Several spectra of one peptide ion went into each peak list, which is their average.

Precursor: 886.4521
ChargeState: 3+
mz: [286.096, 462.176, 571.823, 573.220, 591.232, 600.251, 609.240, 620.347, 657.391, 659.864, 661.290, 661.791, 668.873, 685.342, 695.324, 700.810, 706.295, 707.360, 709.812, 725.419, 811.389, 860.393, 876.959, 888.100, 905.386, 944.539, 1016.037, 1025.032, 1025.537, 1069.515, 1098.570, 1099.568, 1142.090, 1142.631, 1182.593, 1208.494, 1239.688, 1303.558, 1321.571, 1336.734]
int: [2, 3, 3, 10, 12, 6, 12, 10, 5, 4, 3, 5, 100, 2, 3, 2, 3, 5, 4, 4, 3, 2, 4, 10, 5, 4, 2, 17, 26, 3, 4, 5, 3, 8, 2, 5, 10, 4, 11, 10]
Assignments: 286.096 b3-H2O, 462.176 b5, 571.823 y10^2, 591.232 b6-H2O, 600.251 internal PAQTSD, 609.240 b6, 620.347 y11^2, 657.391 y5, 659.864 y12-H2O^2, 668.873 y12^2, 706.295 b7, 725.419 y13^2, 876.959 y16^2, 905.386 b9, 944.539 y8, 1016.037 y19-H2O^2, 1025.032 y19^2, 1025.537 y19^2 M+1, 1098.570 y20^2, 1142.090 y21^2, 1142.631 y10, 1208.494 b12, 1239.688 y11, 1303.558 b13-H2O, 1321.571 b13, 1336.734 y12
Candidates: {"DSTASFPAQTSDLPPPTSSLQQLLR": "90%"}
PTMs: none
Calculated mass: 2656.3344 Da
Explained intensity: 82%
Bonds covered: 11 of 24
Stretches of unproven order: D1-A4, A8-Q9, T10-D12, P16-T17, S18-L20, Q21-R25

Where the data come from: Species sampled: Zea mays. The technique used to fragment the peptides was CID.